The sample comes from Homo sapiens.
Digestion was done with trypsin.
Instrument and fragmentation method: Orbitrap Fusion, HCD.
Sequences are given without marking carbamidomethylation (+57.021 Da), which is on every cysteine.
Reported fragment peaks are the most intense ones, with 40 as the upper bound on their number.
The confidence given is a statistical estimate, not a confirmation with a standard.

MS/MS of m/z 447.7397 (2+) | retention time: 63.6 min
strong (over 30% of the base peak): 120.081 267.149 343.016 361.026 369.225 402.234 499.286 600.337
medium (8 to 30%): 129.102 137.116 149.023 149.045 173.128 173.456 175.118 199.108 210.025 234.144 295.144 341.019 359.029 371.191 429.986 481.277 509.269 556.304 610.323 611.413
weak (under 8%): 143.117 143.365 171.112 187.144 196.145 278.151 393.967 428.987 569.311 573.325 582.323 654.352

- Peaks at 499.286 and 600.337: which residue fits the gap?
  The spacing comes out at 101.051. That corresponds to threonine (T), residue mass 101.048.

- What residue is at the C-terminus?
  Lysine, i.e. K.

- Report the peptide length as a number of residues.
  The peptide has 8 residues.

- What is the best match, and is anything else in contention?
  FFTPPASK (very high, 99%)

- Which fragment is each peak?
  120.081  immonium F
129.102  y1-H2O
171.112  internal TP-CO
199.108  internal TP
234.144  y2
267.149  a2
295.144  b2
402.234  y4
481.277  y5-H2O
499.286  y5
582.323  y6-H2O
600.337  y6